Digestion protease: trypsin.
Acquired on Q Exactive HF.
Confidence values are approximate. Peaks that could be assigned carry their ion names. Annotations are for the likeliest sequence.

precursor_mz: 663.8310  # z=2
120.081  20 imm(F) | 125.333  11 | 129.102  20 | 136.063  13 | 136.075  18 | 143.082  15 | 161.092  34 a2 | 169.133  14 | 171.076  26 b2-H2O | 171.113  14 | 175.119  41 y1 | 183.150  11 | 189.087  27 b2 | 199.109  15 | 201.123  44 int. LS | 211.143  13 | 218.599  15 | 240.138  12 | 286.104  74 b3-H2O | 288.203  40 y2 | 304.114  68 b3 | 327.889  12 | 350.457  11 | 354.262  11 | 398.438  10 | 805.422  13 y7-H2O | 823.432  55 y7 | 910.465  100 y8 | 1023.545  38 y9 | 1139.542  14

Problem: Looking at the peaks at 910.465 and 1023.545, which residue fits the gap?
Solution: Between the peaks lies a gap of 113.080, matching leucine or isoleucine (L/I), for which the residue mass is 113.084.

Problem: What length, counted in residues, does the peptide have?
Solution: 12 residues in total.

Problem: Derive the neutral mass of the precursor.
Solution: Using (m/z − 1.00728) × 2, the mass is 1325.647 Da.

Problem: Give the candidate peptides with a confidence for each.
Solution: TSDLSGTFTELR
Chance of being right: 0.99
Close rivals: none in contention

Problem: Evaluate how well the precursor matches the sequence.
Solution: Computed m/z 663.8304, giving +0.9 ppm error.

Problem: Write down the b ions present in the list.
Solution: b2 and b3.

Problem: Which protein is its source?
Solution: Glucose-methanol-choline oxidoreductase N-terminal domain-containing protein (PROFUN_10592, A0A2P6ND13, Planoprotostelium fungivorum), residues 138 to 149.

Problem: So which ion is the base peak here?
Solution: For m/z 910.465, the assignment is y8: the last 8 residues (SGTFTELR), charge 1+.